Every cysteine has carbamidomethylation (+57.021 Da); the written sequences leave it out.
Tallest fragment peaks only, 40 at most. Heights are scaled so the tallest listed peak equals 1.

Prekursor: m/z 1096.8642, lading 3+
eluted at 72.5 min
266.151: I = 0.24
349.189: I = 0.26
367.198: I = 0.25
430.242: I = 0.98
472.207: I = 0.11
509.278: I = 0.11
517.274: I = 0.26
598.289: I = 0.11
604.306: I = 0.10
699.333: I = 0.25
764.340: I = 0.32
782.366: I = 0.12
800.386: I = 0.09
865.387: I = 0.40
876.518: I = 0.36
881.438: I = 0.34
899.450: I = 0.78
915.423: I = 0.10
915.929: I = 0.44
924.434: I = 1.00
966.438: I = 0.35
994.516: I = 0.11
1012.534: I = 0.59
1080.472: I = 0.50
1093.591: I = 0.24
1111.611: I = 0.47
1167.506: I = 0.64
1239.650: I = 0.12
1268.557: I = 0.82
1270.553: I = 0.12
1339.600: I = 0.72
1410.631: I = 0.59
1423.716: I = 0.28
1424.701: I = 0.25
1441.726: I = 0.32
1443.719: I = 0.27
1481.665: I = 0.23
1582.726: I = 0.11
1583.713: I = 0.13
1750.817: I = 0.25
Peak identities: 430.242 [y4] | 517.274 [y5 +S] | 604.306 [y6 +S] | 764.340 [y7 +C] | 865.387 [y8 +T] | 966.438 [y9 +T] | 1080.472 [y10 +N] | 1167.506 [y11 +S] | 1268.557 [y12 +T] | 1339.600 [y13 +A] | 1410.631 [y14 +A] | 1481.665 [y15 +A] | 1582.726 [y16 +T] | 1750.817 [y18 +PA] | 924.434 [y19++ +P] | 472.207 [b5] | 699.333 [b7 +VQ] | 800.386 [b8 +T] | 899.450 [b9 +V] | 1012.534 [b10 +L] | 1111.611 [b11 +V] | 1239.650 [b12 +Q] | 1441.726 [b14 +DS] | 915.423 [y19-H2O++] | 915.929 [y19-NH3++] | 782.366 [b8-H2O] | 881.438 [b9-H2O] | 994.516 [b10-H2O] | 1093.591 [b11-H2O] | 1423.716 [b14-H2O] | 1424.701 [b14-NH3] | 266.151 [int. PPA] | 367.198 [int. PPAT] | 598.289 [int. PSGEVQ]
Leading candidate: TPSGEVQTVLVQDSPPATAAATSNTTCSSPASR (prob. 99%)
PTMs: only the fixed ones | Molecular formula: C134H222N40O54S | Theoretical neutral mass: 3287.5576 Da | Precursor error: +4.0 ppm | Intensity explained: 91% | Bond coverage: 22 of 32 | Protein match: Transcription factor Sp2 (SP2, Q02086) | Position in protein: 358-390 | Taxon: Homo sapiens | Precursor neutral mass: 3287.571 Da | Residues the ladder does not order: T1-E5, V6-Q7, D13-S14, P16-A17, P30-R33

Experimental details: The specimen is from Homo sapiens. Experimental condition: treatment: SP1 motif DNA; method: label-free; reduction/alkylation: DTT and iodoacetamide. Proteolytic enzyme: trypsin. Frag. method: HCD.